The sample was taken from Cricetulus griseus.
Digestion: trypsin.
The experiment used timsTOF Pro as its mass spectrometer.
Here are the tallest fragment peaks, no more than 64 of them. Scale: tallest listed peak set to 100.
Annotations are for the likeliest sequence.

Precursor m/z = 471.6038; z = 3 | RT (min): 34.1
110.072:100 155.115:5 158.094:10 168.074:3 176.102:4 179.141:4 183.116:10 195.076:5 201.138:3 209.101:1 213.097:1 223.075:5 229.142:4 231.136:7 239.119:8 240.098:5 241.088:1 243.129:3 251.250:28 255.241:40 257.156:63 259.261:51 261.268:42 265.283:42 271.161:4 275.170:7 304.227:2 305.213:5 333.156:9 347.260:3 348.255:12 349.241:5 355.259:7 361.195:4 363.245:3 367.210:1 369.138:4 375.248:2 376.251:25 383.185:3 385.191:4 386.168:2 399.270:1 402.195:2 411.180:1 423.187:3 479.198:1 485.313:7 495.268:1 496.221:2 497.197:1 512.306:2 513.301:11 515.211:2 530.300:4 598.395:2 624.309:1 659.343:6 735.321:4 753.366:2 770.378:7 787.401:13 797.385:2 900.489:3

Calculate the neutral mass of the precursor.
1411.790 Da [(m/z − 1.00728) × 3].

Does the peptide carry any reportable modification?
Yes. What should be reported: a TMTpro tag on the N-terminus.

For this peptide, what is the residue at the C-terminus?
R = arginine.

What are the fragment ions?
{"y4": 530.300, "y5 +E": 659.343, "y6 +Q": 787.401, "y7 +I": 900.489, "b1 +(+304.21)-A": 376.251, "b2 +H": 513.301, "b2^2+": 257.156, "y1-NH3": 158.094, "y6-NH3": 770.378, "a1": 348.255, "a2": 485.313, "a3": 598.395, "immonium H": 110.072, "whole tag": 305.213}

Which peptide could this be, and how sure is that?
(+304.21)-AHIQEQQVR (fairly high, 95%)

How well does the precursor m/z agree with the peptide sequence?
The mass error is +2.8 ppm, as the calculated m/z is 471.6025.

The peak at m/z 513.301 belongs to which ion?
m/z 513.301 = b2; the first 2 residues (AH), charge 1+.

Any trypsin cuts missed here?
Missed sites: 0.

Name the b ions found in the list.
b1 and b2.